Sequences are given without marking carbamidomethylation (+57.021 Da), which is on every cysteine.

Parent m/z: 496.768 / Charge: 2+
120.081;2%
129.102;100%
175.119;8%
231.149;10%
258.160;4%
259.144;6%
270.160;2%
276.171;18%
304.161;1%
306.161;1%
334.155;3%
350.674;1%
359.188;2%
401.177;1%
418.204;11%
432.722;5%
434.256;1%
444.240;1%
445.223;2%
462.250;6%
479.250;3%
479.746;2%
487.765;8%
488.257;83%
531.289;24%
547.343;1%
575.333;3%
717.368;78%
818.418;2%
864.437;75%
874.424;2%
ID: KFWINER [almost certain, 99%]
Elemental formula: C47H69N13O11
Matched intensity: 75%
Backbone bonds with an ion: 6 of 6
Residues whose order the peaks leave open: none
Marked peaks: {"175.119": "y(1)", "304.161": "y(2)", "418.204": "y(3)", "531.289": "y(4)", "717.368": "y(5)", "359.188": "y(5)^2+", "864.437": "y(6)", "432.722": "y(6)^2+", "276.171": "b(2)", "462.250": "b(3)", "575.333": "b(4)", "818.418": "b(6)", "401.177": "y(3)-NH3", "350.674": "y(5)-NH3^2+", "258.160": "b(2)-H2O", "259.144": "b(2)-NH3", "444.240": "b(3)-H2O", "445.223": "b(3)-NH3", "434.256": "a(3)", "547.343": "a(4)", "487.765": "precursor-H2O^2+", "488.257": "precursor-NH3^2+", "306.161": "internal FW-CO", "334.155": "internal FW", "120.081": "Imm-F"}

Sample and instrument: Sample details: run type: standard. Peptide fragmentation: HCD. Source: synthetic peptides.